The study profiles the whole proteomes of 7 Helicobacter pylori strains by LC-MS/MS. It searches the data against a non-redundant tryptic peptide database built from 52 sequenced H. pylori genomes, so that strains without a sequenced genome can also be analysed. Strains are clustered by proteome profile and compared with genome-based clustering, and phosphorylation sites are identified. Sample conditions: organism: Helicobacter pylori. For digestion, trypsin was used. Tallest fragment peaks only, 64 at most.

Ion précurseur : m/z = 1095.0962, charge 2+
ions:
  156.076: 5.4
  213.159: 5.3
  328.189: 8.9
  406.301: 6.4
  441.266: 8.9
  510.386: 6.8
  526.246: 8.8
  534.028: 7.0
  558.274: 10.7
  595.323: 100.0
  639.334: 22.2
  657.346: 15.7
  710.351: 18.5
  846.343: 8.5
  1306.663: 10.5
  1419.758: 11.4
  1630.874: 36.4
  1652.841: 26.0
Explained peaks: 156.076 y(1), 213.159 b(2), 328.189 b(3), 441.266 b(4), 595.323 y(6), 639.334 b(6)-H2O, 657.346 b(6), 710.351 y(7), 1306.663 y(13), 1419.758 y(14)
Possible sequences:
  IVDLSEIIANAQVIDPSALAH	90%
Chemical formula: C97H161N25O32 | Share of listed intensity explained: 65% | Bonds covered: 9 of 20 | Source protein: Transcription elongation factor GreA (greA, A0AAE7DTQ2) | Location: 62-82 | Species: Helicobacter pylori | Specificity: one end was not made by the enzyme | Stretches of unproven order: I1-V2, S5-E6, A9-I14, P16-A20